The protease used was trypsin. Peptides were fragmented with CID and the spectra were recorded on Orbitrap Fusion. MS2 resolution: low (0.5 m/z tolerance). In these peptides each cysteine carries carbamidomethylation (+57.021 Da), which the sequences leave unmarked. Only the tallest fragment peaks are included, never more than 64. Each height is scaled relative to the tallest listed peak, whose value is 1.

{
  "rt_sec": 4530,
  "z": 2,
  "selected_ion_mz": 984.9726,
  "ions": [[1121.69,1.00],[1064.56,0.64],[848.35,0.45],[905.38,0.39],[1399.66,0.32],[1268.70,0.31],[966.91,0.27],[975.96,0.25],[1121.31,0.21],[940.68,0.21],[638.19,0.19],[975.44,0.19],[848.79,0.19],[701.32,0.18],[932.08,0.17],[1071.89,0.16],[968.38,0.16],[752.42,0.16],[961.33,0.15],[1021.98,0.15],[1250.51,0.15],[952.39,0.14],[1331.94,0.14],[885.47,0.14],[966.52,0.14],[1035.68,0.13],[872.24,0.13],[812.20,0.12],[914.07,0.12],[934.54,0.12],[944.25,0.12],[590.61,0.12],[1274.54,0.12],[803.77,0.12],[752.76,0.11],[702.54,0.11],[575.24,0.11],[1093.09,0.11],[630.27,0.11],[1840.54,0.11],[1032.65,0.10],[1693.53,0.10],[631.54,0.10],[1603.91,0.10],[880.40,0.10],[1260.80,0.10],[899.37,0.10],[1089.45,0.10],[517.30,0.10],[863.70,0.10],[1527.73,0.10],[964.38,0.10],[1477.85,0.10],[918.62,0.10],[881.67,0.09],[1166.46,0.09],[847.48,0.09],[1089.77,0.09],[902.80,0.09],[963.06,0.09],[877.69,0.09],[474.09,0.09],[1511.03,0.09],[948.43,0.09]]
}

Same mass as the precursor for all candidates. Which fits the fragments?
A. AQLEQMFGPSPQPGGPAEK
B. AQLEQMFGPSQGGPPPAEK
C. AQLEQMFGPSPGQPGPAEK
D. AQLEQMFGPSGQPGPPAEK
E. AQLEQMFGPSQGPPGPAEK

Answer B: AQLEQMFGPSQGGPPPAEK. Count of matched b and y ions: 12 for A, 16 for B, 12 for C, 13 for D and 14 for E.

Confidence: 0.99
Marked peaks:
  638.19 y6
  701.32 b6
  752.42 y8
  848.35 b7
  880.40 y9
  885.47 y17^2+
  905.38 b8
  975.96 precursor-H2O^2+
  1064.56 y11
  1089.45 b10
  1121.69 y12
  1268.70 y13
  1274.54 b12
  1399.66 y14
  1527.73 y15